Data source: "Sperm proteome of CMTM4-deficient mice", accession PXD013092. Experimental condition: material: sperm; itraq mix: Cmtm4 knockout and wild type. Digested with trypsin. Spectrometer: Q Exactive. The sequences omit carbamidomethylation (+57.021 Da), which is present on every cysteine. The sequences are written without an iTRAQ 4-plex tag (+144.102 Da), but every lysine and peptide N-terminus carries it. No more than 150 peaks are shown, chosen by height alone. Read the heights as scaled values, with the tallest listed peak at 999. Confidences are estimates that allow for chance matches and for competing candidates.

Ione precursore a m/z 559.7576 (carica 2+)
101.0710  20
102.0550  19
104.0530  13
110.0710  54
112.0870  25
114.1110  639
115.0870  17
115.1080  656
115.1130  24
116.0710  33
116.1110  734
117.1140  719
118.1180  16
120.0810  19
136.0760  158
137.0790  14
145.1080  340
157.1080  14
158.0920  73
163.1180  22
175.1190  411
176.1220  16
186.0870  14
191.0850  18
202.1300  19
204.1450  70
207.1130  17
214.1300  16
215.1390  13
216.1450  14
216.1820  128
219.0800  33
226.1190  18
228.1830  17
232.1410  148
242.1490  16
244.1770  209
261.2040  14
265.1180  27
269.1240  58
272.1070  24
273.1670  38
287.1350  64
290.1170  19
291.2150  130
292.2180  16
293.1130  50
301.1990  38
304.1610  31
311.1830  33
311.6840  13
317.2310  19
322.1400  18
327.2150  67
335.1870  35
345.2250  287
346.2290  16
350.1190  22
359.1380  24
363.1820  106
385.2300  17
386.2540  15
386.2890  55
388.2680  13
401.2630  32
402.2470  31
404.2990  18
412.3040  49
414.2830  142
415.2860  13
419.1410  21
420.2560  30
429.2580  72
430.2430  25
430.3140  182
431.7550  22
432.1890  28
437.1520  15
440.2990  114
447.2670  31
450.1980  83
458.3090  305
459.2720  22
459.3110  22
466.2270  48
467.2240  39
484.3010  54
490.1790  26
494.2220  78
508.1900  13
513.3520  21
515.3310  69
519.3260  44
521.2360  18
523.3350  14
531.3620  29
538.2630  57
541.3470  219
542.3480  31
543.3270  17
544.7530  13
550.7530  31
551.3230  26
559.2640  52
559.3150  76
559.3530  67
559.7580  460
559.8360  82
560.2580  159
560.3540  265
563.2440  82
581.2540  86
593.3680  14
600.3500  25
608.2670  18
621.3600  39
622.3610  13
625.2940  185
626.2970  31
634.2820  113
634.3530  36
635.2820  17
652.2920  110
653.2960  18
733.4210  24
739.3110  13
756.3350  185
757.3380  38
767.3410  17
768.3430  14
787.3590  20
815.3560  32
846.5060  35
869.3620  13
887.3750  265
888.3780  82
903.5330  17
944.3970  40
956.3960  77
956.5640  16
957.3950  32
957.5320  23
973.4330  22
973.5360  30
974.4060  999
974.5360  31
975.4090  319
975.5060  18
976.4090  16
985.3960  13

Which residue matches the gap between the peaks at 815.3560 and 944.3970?
The separation is 129.0410, consistent with glutamate (E) at residue mass 129.0426.

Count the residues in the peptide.
A total of 8 residues.

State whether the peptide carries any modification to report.
No modifications to list.

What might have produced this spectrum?
#1 SMMSAYER	99%

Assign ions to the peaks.
102.0550 -> imm. E, 104.0530 -> imm. M, 112.0870 -> imm. R-17, 114.1110 -> tag reporter, 115.1080 -> tag reporter, 115.1130 -> tag reporter, 116.1110 -> tag reporter, 117.1140 -> tag reporter, 118.1180 -> tag reporter isotope, 136.0760 -> imm. Y, 137.0790 -> imm. Y isotope, 145.1080 -> intact tag, 157.1080 -> y1-18, 158.0920 -> y1-17, 175.1190 -> y1, 176.1220 -> y1 isotope, 204.1450 -> a1, 232.1410 -> b1, 272.1070 -> internal MSA-18, 287.1350 -> y2-17, 290.1170 -> internal MSA, 304.1610 -> y2, 322.1400 -> internal SAY, 335.1870 -> a2, 350.1190 -> internal MMS, 363.1820 -> b2, 450.1980 -> y3-17, 466.2270 -> a3, 467.2240 -> y3, 494.2220 -> b3, 521.2360 -> y4-17, 538.2630 -> y4, 550.7530 -> precursor-18(2+), 559.7580 -> precursor(2+), 560.2580 -> precursor(2+) isotope, 563.2440 -> b4-18, 581.2540 -> b4, 608.2670 -> y5-17, 625.2940 -> y5, 626.2970 -> y5 isotope, 634.2820 -> b5-18, 635.2820 -> b5-18 isotope, 652.2920 -> b5, 653.2960 -> b5 isotope, 739.3110 -> y6-17, 756.3350 -> y6, 757.3380 -> y6 isotope, 787.3590 -> a6, 815.3560 -> b6, 869.3620 -> y7-18, 887.3750 -> y7, 888.3780 -> y7 isotope, 944.3970 -> b7

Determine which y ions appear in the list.
y1, y2, y3, y4, y5, y6 and y7.